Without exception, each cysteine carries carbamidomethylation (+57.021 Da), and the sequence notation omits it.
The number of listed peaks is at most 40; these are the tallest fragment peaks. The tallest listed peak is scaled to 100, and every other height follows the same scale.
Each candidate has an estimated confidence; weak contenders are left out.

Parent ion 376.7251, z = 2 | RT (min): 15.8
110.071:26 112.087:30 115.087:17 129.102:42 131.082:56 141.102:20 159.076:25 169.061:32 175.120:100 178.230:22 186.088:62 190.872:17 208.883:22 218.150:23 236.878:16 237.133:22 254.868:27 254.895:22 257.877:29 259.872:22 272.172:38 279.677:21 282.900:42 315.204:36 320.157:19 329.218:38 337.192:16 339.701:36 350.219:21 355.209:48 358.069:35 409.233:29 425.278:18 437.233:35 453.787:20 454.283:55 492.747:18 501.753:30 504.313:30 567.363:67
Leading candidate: GQIVHAK
How sure: good
Other candidates: none found
Mods: none
Theoretical neutral mass: 751.4341 Da
Error: +2.1 ppm
Share of listed intensity explained: 32%
Backbone bonds with an ion: 4 of 6
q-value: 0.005
Interpreted peaks: y2 +AK at 218.150; y3 +H at 355.209; y4 +V at 454.283; y5 +I at 567.363; b2 +GQ at 186.088; y1-H2O at 129.102; y6-NH3++ at 339.701; b2-NH3 at 169.061; internal IVH at 350.219; H immonium at 110.071

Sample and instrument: Protease for the digest: trypsin. The measurements used Orbitrap Fusion Lumos as the mass spectrometer and HCD for fragmentation.